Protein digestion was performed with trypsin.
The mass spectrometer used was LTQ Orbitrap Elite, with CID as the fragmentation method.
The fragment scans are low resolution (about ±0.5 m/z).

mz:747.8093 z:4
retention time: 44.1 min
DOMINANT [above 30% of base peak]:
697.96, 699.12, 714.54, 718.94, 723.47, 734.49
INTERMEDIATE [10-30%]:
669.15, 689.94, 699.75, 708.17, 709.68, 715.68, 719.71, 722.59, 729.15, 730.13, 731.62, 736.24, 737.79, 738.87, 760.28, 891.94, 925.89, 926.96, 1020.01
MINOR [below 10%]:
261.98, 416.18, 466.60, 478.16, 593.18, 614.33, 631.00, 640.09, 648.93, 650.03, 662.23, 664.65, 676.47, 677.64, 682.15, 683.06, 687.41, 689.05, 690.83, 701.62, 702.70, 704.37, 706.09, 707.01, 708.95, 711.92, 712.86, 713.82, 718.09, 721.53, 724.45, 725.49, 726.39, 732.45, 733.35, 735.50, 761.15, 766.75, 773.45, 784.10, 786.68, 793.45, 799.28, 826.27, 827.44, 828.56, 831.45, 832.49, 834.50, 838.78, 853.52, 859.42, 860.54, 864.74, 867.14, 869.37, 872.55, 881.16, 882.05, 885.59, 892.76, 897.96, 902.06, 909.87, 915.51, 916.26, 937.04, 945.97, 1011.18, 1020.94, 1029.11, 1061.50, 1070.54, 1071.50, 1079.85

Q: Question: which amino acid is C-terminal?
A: The residue is arginine (R).

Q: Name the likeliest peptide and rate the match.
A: EDAPPEDKESESEAKLDGETAS(+79.97)DSESR
Match probability: 90%

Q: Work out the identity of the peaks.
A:
m/z 478.16: y4
m/z 593.18: y5
m/z 760.28: y6
m/z 1061.50: y9
m/z 737.79: y13^2+
m/z 891.94: y24^3+
m/z 722.59: b13^2+
m/z 662.23: y6-H3PO4
m/z 733.35: y7-H3PO4
m/z 689.05: y13-H3PO4^2+
m/z 736.24: b7-H2O
m/z 1020.01: b19-H2O^2+
m/z 1070.54: b20-H2O^2+ or a10
m/z 723.47: precursor-H3PO4^4+
m/z 761.15: y6 isotope

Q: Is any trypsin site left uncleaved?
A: 2 (after K8 and K15).

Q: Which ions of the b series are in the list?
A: b13.

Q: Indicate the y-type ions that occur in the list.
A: y4, y5, y6, y9, y13 and y24.